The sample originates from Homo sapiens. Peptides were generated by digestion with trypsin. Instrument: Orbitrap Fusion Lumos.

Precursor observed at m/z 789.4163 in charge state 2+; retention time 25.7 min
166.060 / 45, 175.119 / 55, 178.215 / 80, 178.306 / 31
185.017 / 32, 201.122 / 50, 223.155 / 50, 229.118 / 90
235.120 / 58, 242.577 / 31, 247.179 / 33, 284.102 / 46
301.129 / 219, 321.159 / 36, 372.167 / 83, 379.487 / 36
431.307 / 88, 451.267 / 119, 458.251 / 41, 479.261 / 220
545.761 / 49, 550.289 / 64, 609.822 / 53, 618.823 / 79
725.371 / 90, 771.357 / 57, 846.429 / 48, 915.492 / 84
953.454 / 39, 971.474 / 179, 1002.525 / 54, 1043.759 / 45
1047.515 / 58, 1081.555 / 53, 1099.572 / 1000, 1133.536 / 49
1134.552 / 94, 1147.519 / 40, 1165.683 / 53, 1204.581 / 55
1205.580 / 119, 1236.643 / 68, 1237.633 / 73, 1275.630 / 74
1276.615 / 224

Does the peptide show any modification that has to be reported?
No, there is none to report.

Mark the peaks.
y3	431.31
y7	915.49
y7++	458.25
y8	1002.53
y9	1099.57
y9++	550.29
y10	1236.64
y10++	618.82
b2	229.12
b4	479.26
b10	1147.52
b11	1275.63
y9-H2O	1081.56
y10-H2O++	609.82
a2	201.12
a4	451.27
internal HP	235.12

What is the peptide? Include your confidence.
DLLHPSPEEEKRK, 99%

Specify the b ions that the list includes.
b2, b4, b10 and b11.

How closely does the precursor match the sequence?
Error in ppm: -1.8 (calculated m/z 789.4177).